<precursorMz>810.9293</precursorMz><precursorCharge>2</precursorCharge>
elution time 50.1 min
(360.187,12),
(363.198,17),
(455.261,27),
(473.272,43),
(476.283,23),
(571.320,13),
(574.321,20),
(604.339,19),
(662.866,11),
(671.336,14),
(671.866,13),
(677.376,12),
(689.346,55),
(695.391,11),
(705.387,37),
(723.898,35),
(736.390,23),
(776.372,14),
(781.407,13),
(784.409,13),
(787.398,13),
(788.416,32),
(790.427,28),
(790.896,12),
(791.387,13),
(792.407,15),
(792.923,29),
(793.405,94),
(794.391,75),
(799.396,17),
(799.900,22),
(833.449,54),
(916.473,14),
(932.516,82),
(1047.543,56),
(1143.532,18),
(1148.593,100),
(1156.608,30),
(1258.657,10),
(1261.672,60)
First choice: SSGKLTDVQTQLSTR
Probability correct: 0.99
Next best: none
Modifications: none
Elemental formula: C66H117N21O26
Precursor mass error: -2.4 ppm
Matched intensity: 60%
Fragment annotation:
(360.187,12) = b4,
(363.198,17) = y3,
(455.261,27) = b5-18,
(473.272,43) = b5,
(476.283,23) = y4,
(571.320,13) = n/a,
(574.321,20) = b6,
(604.339,19) = y5,
(662.866,11) = n/a,
(671.336,14) = b7-18,
(671.866,13) = n/a,
(677.376,12) = n/a,
(689.346,55) = b7,
(695.391,11) = y12^2+,
(705.387,37) = y6,
(723.898,35) = y13^2+,
(736.390,23) = n/a,
(776.372,14) = n/a,
(781.407,13) = n/a,
(784.409,13) = n/a,
(787.398,13) = n/a,
(788.416,32) = b8,
(790.427,28) = n/a,
(790.896,12) = n/a,
(791.387,13) = n/a,
(792.407,15) = n/a,
(792.923,29) = n/a,
(793.405,94) = n/a,
(794.391,75) = n/a,
(799.396,17) = n/a,
(799.900,22) = n/a,
(833.449,54) = y7,
(916.473,14) = b9,
(932.516,82) = y8,
(1047.543,56) = y9,
(1143.532,18) = n/a,
(1148.593,100) = y10,
(1156.608,30) = n/a,
(1258.657,10) = b12,
(1261.672,60) = y11

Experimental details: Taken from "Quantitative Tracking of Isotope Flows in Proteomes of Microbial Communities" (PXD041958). Chemoautotrophic acid mine drainage biofilms grown in laboratory bioreactors with (15NH4)2SO4 as nitrogen source; whole-cell protein extract digested and analysed by LC-MS/MS on an LTQ Orbitrap Velos with Orbitrap MS2. Experimental condition: organism: acid mine drainage microbial community; material: biofilm; time: time point 0; setting: laboratory bioreactor, 40 °C, aerobic. Cleaved with trypsin. Instrument used: LTQ Orbitrap Velos. Fragmentation used: CID.